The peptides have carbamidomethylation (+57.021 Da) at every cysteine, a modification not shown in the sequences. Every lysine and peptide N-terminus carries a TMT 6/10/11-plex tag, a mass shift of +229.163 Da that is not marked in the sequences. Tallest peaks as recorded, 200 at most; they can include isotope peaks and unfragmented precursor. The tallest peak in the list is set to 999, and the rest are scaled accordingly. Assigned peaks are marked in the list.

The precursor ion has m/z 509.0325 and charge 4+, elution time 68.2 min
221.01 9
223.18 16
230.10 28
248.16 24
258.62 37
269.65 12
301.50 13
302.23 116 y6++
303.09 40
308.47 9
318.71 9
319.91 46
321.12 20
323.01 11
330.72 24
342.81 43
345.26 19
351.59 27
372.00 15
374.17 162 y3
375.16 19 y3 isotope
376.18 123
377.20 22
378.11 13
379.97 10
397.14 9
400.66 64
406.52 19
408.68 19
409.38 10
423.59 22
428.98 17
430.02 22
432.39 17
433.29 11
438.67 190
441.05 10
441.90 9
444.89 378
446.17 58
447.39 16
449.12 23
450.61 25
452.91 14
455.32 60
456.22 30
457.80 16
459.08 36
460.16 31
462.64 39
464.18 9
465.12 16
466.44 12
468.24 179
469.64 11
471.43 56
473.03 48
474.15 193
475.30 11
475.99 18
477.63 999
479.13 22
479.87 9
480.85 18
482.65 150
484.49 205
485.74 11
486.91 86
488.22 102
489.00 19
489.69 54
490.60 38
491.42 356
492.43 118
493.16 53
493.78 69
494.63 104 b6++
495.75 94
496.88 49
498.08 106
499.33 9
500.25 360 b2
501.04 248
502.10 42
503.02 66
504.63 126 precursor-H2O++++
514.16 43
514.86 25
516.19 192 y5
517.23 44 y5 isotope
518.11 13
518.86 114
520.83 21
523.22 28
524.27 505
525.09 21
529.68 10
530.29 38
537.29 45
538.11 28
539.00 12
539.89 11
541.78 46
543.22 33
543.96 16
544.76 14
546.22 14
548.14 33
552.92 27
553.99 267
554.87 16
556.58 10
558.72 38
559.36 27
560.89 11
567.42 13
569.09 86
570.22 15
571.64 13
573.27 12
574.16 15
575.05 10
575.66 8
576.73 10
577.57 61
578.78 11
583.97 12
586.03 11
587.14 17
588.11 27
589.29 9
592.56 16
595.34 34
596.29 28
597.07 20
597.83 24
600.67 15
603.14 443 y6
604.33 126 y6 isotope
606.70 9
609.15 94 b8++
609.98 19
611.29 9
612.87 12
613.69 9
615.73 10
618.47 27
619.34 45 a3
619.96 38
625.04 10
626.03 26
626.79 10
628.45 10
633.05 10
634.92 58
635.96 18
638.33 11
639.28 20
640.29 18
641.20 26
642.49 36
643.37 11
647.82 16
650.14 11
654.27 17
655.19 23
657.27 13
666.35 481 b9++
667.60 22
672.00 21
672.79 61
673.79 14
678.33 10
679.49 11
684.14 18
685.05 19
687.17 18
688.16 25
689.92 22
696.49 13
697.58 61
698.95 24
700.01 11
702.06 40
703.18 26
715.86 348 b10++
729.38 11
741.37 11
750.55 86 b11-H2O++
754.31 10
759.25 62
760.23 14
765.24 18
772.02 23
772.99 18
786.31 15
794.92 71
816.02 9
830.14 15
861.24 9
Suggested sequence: RNFILDQTNVSAAAQR (99%)
Elemental formula: C84[13C]4H146N27[15N]O27; Precursor mass error: -0.4 ppm; Bonds covered: 7 of 15; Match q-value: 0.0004; Protein: Heterogeneous nuclear ribonucleoprotein U (Hnrnpu, Q8VEK3); Organism: Mus musculus

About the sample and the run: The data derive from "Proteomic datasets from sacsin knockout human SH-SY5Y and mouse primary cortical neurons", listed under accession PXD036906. Species of origin: Mus musculus. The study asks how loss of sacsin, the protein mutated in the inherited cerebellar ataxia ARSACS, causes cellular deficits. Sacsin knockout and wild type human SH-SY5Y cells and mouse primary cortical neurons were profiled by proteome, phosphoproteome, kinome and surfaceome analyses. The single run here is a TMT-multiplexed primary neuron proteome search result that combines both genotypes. Cleaved with trypsin. Frag. method: CID. The fragment scans are low resolution (about ±0.5 m/z).